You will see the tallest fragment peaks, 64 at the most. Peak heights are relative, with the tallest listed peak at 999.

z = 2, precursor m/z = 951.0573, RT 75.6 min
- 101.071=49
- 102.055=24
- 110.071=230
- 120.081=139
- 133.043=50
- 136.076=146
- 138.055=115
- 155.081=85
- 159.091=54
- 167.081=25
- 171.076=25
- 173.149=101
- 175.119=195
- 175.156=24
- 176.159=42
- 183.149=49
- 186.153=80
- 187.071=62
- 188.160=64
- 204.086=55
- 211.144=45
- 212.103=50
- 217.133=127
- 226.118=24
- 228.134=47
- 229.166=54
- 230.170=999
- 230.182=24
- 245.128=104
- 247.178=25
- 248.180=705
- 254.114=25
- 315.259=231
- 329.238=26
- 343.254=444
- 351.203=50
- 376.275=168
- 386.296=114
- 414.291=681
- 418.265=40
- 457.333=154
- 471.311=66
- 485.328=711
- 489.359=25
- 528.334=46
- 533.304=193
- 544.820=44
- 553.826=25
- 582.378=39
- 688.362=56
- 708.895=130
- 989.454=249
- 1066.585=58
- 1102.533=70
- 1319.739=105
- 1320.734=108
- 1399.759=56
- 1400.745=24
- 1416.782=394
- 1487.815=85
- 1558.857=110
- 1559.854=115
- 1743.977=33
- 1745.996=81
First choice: [TMT6plex]-LAAPPGVSTTVLNIYR (good)
Modified residues: a TMT 6/10/11-plex tag on the N-terminus
Formula: C84[13C]4H146N21[15N]O24
Intensity explained: 59%
Backbone bonds with an ion: 6 of 15
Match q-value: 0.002
What each peak is:
imm. Y 136.076
int(PG) 155.081
y1 175.119
int(LN) 228.134
cleaved tag 230.170
a1 315.259
b1 343.254
int(PPGV) 351.203
a2 386.296
b2 414.291
a3 457.333
b3 485.328
b4 582.378
y13(2+) 708.895
y9 1066.585
y12 1319.739
y12+i 1320.734
y13-NH3 1399.759
y13 1416.782
y14 1487.815
y15 1558.857
y15+i 1559.854

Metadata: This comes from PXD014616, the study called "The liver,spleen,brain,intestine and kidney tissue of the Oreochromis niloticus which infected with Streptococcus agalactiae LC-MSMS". Sampled organism(s): Oreochromis niloticus niloticus. Recorded for this sample: fraction: 10. Proteins were proteolysed with trypsin. Instrument: Q Exactive; fragmentation: HCD.